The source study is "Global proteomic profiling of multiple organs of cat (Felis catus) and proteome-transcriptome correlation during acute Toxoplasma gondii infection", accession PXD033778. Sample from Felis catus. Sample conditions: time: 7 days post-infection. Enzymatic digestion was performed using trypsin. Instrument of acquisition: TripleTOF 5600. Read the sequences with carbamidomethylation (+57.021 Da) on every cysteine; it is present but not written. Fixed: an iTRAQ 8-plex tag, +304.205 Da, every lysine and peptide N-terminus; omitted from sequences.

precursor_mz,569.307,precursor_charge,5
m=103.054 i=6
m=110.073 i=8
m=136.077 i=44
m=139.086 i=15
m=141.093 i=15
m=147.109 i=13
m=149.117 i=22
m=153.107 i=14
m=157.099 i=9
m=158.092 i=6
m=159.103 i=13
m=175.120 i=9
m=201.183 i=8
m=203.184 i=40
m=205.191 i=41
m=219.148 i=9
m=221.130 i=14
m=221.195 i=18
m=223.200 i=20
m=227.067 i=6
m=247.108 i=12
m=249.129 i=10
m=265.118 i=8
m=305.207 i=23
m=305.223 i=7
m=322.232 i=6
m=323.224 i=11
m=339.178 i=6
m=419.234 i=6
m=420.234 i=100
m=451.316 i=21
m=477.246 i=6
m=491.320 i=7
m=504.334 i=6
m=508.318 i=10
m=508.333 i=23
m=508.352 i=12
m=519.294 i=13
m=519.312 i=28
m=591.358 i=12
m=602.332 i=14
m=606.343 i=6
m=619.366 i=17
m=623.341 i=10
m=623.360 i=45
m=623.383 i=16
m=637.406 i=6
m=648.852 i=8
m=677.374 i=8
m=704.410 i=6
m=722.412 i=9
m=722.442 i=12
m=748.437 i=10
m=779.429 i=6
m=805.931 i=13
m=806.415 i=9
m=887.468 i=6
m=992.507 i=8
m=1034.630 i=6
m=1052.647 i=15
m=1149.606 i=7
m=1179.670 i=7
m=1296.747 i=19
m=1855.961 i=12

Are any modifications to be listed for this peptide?
Negative.

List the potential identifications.
1. DVTKEDQGEYTFVVDGK [very strong]

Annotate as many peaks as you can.
136.077 = immonium Y; 420.234 = b1; 451.316 = y1; 491.320 = a2; 508.333 = y2; 519.312 = b2; 591.358 = b5(2+); 606.343 = y3-NH3; 623.360 = y3; 704.410 = y4-H2O; 722.442 = y4; 805.931 = b9(2+); 887.468 = b10(2+); 1034.630 = b4-H2O; 1052.647 = b4; 1296.747 = b6

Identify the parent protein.
Titin (TTN, A0ABI8A553), residues 2318 to 2334.

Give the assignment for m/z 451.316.
The ion y1 gives the peak at m/z 451.316; it corresponds to the last residue (K), charge 1+.